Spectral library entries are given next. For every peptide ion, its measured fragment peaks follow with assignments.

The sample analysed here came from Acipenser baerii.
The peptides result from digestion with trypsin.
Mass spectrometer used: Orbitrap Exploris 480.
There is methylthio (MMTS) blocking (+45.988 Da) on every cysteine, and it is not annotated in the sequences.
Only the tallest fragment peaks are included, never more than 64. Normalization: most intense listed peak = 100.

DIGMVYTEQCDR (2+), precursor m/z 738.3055
mz[102.054]=13 imm(E)
mz[104.053]=14 imm(M)
mz[110.071]=22
mz[120.080]=37
mz[131.122]=9
mz[136.075]=21 imm(Y)
mz[143.118]=5
mz[159.091]=36
mz[171.113]=5
mz[175.118]=29 y1
mz[183.150]=5
mz[189.070]=13
mz[201.125]=66 a2
mz[207.113]=8
mz[211.145]=7
mz[225.123]=6
mz[229.116]=18 b2
mz[235.114]=28
mz[237.123]=5
mz[240.097]=9
mz[242.132]=16
mz[257.197]=10
mz[258.110]=5
mz[263.142]=5
mz[281.198]=8
mz[286.140]=77 b3
mz[293.213]=17
mz[317.221]=6
mz[338.184]=12
mz[341.183]=5
mz[383.198]=6
mz[403.164]=5
mz[417.193]=15
mz[429.270]=5
mz[451.730]=5
mz[460.772]=14
mz[509.297]=69
mz[556.274]=5
mz[567.199]=12 y4
mz[595.775]=8
mz[601.402]=10
mz[624.318]=13
mz[632.237]=8
mz[634.241]=10
mz[685.426]=23
mz[696.240]=11 y5
mz[710.401]=15
mz[748.267]=11
mz[786.466]=15
mz[797.296]=36 y6
mz[899.556]=10
mz[902.460]=15
mz[920.532]=51
mz[960.353]=99 y7
mz[1017.587]=100
mz[1025.381]=11
mz[1046.383]=17
mz[1059.427]=61 y8
mz[1128.547]=30
mz[1233.453]=36
mz[1247.482]=50 y10
mz[1275.614]=46
mz[1374.685]=13
mz[1473.724]=9
Reliability: 0.90

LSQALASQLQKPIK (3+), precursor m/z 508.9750
mz[101.071]=38 imm(Q)
mz[105.066]=13
mz[110.070]=2
mz[120.082]=2
mz[125.107]=4
mz[129.097]=16
mz[130.083]=7
mz[147.112]=19 y1
mz[155.104]=9
mz[157.134]=23 int(AL-CO)
mz[173.128]=29 a2
mz[183.129]=11
mz[185.128]=18 int(AL)
mz[188.104]=2 int(SQ-CO)
mz[201.124]=17 b2
mz[211.144]=6 int(PI)
mz[216.098]=36 int(SQ)
mz[226.082]=3
mz[242.150]=5 int(QL)
mz[252.100]=2
mz[257.161]=4 int(QK)
mz[260.197]=6 y2
mz[270.105]=5
mz[272.162]=2 int(LAS)
mz[287.135]=38 int(SQA)
mz[294.181]=8
mz[296.158]=9
mz[313.188]=6 int(QAL)
mz[329.182]=7 b3
mz[339.241]=4 y3-H2O
mz[341.218]=2
mz[357.249]=45 y3
mz[367.201]=5
mz[372.226]=4 a4
mz[382.206]=6 b4-H2O
mz[400.218]=14 b4
mz[427.776]=2 y7²⁺
mz[428.283]=3
mz[457.239]=4 int(SQLQ)
mz[485.345]=20 y4
mz[498.300]=6 y9-NH3²⁺
mz[511.257]=3
mz[513.302]=3 b5
mz[514.304]=8
mz[528.278]=6
mz[554.850]=3
mz[584.337]=3 b6
mz[613.403]=18 y5
mz[643.396]=4
mz[718.383]=5
mz[726.487]=33 y6
mz[836.525]=6
mz[837.524]=6 y7-NH3
mz[854.543]=15 y7
mz[941.577]=55 y8
mz[941.586]=23
mz[1012.615]=100 y9
mz[1125.702]=48 y10
mz[1196.736]=33 y11
mz[1196.747]=13
mz[1306.775]=32
mz[1306.791]=9 y12-H2O
mz[1324.797]=6 y12
mz[1411.824]=25 y13
Reliability: 0.99

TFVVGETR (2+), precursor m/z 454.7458
mz[101.071]=7
mz[105.066]=27
mz[112.087]=1 imm(R-NH3)
mz[115.086]=3
mz[120.080]=12 imm(F)
mz[158.093]=4 y1-NH3
mz[171.140]=6
mz[175.118]=15 y1
mz[177.101]=3
mz[181.060]=8
mz[199.108]=5
mz[203.118]=1
mz[216.102]=13
mz[219.148]=4 int(FV-CO)
mz[221.128]=100 a2
mz[233.164]=1
mz[247.144]=2 int(FV)
mz[249.123]=43 b2
mz[256.165]=1
mz[259.140]=5 y2-NH3
mz[271.177]=3
mz[276.166]=18 y2
mz[285.157]=2
mz[288.178]=3
mz[314.097]=2
mz[331.125]=3
mz[348.191]=7 b3
mz[435.271]=7
mz[462.231]=38 y4
mz[506.308]=12
mz[523.211]=8
mz[544.278]=3 y5-NH3
mz[561.299]=66 y5
mz[577.345]=21
mz[652.254]=8
mz[660.367]=97 y6
mz[674.355]=3
mz[692.374]=53
mz[765.338]=4
mz[802.416]=3
mz[803.406]=11
Reliability: 0.99

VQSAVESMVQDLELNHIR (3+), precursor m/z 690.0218
mz[101.071]=10 imm(Q)
mz[104.053]=6 imm(M)
mz[110.071]=9 imm(H)
mz[117.102]=20
mz[120.080]=15
mz[127.086]=11
mz[131.070]=7
mz[136.075]=8
mz[139.767]=3
mz[147.103]=23
mz[157.134]=3
mz[159.083]=9
mz[171.114]=3
mz[175.104]=18
mz[182.081]=4
mz[200.137]=4 a2
mz[203.097]=18
mz[213.164]=5
mz[217.133]=3
mz[219.080]=5
mz[228.134]=24 b2
mz[237.130]=4
mz[244.092]=4
mz[249.673]=5
mz[257.193]=26
mz[263.140]=3
mz[288.202]=5 y2
mz[297.154]=5 b3-H2O
mz[302.153]=11
mz[310.139]=7
mz[341.177]=5
mz[375.206]=6
mz[389.213]=6
mz[423.201]=13
mz[425.262]=6 y3
mz[481.250]=10
mz[498.341]=28
mz[594.289]=9
mz[652.387]=13 y5
mz[781.437]=18 y6
mz[785.490]=23
mz[823.485]=17
mz[894.515]=16 y7
mz[969.574]=16
mz[1009.541]=28 y8
mz[1137.596]=40 y9
mz[1215.692]=36
mz[1236.679]=21 y10
mz[1378.722]=100
mz[1454.764]=13
Reliability: 0.99

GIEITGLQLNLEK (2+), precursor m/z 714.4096
mz[102.055]=15 imm(E)
mz[120.080]=10
mz[129.082]=13
mz[143.118]=62 a2
mz[145.096]=11
mz[147.109]=12
mz[155.085]=12
mz[157.097]=5
mz[171.112]=54 b2
mz[173.102]=13
mz[175.119]=9
mz[187.090]=5
mz[197.128]=7
mz[199.144]=6
mz[200.139]=8
mz[215.138]=19
mz[217.080]=6
mz[228.134]=7
mz[235.107]=9
mz[244.144]=11
mz[258.134]=7
mz[271.141]=20
mz[282.131]=5
mz[288.120]=11
mz[298.130]=9
mz[300.150]=52 b3
mz[326.173]=5
mz[356.221]=13 int(IEI)
mz[383.200]=8
mz[385.209]=7
mz[397.208]=6
mz[401.203]=8 int(EITG)
mz[413.241]=5 b4
mz[416.261]=7
mz[503.283]=15 y4
mz[514.294]=9 b5
mz[530.306]=27
mz[548.285]=8
mz[598.336]=11
mz[616.372]=14 y5
mz[626.341]=7
mz[643.388]=64
mz[685.365]=6
mz[695.341]=14
mz[742.456]=23
mz[744.425]=19 y6
mz[786.411]=15
mz[806.390]=7
mz[823.413]=21
mz[843.510]=20
mz[857.506]=12 y7
mz[885.477]=14
mz[914.533]=61 y8
mz[936.502]=9
mz[972.554]=7
mz[976.498]=5
mz[985.379]=6
mz[993.515]=47
mz[1015.578]=100 y9
mz[1025.541]=7
mz[1059.588]=13
mz[1128.667]=28 y10
mz[1140.579]=17
mz[1255.639]=33
Reliability: 0.99